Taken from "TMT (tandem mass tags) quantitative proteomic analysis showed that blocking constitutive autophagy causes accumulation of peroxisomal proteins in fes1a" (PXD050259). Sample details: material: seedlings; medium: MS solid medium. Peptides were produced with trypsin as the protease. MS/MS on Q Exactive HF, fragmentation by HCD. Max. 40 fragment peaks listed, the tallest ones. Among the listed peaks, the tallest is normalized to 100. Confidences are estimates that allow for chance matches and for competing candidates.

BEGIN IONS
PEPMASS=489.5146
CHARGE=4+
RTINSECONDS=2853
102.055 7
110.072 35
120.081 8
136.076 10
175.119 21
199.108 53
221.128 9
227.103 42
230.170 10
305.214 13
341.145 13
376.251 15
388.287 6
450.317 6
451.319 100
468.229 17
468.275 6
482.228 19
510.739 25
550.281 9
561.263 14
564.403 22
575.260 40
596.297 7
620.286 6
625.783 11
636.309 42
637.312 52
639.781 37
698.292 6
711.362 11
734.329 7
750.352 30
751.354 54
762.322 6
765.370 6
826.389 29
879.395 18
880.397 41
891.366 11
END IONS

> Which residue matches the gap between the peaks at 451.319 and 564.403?
The match is leucine or isoleucine (L/I): gap 113.084, residue mass 113.084.

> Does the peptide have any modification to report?
Affirmative: a TMTpro tag on the N-terminus and a TMTpro tag on K11.

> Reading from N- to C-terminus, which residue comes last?
K, that is, lysine.

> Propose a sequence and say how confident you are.
[TMTpro]-YQDDHGEEILK[TMTpro]
Posterior probability: 99%

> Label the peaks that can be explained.
451.319 -> y1+, 564.403 -> y2+, 468.275 -> b1+, 711.362 -> b3+, 826.389 -> b4+, 482.228 -> b5++, 510.739 -> b6++, 575.260 -> b7++, 639.781 -> b8++, 102.055 -> imm(E), 110.072 -> imm(H), 136.076 -> imm(Y), 305.214 -> cleaved tag

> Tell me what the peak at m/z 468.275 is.
For m/z 468.275, the assignment is b1+: the first residue (Y), charge 1+.

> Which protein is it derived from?
Annexin D1 (ANN1, Q9SYT0), residues 208 to 218 (other genes whose proteins hold it: 1).